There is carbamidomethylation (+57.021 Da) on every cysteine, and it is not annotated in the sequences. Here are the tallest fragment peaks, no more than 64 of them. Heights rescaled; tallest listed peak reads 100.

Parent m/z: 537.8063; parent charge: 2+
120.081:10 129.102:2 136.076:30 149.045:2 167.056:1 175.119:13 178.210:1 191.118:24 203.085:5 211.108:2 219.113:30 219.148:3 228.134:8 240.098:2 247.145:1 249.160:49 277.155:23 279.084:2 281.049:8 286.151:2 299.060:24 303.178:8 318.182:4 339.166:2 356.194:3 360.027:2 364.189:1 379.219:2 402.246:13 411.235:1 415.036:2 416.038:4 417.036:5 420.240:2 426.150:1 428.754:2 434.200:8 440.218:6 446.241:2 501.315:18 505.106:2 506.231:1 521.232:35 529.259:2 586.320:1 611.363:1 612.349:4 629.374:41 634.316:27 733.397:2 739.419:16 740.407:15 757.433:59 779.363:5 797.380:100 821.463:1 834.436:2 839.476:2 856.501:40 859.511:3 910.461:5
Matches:
1. AFVQQVVQR (99%)
Theoretical neutral mass: 1073.5982 Da
Share of listed intensity explained: 44%
Bond coverage: 7 of 8
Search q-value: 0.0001
Labelled peaks:
175.119 y1 +R
303.178 y2 +Q
402.246 y3 +V
501.315 y4 +V
629.374 y5 +Q
757.433 y6 +Q
379.219 y6^2+
856.501 y7 +V
428.754 y7^2+
219.113 b2 +AF
318.182 b3 +V
446.241 b4 +Q
286.151 y2-17
612.349 y5-17
740.407 y6-17
839.476 y7-17
420.240 y7-17^2+
191.118 a2
219.148 internal-FV-28
228.134 internal-VQ
247.145 internal-FV
356.194 internal-VQQ
120.081 Imm-F

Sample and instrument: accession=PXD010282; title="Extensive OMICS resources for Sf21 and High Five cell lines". Species in the dataset: Spodoptera frugiperda and Trichoplusia ni. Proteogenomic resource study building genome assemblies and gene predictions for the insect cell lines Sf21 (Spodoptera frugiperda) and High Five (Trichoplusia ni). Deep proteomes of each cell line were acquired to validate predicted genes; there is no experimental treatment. Experimental condition: strain: High Five; material: cells; extract: tryptic peptides, high pH reversed-phase prefractionated; method: MaxQuant Andromeda peak list, HCD FTMS. The digestion used trypsin. The peak lists were processed by MaxQuant, which moves fragments of known charge to their 1+ m/z.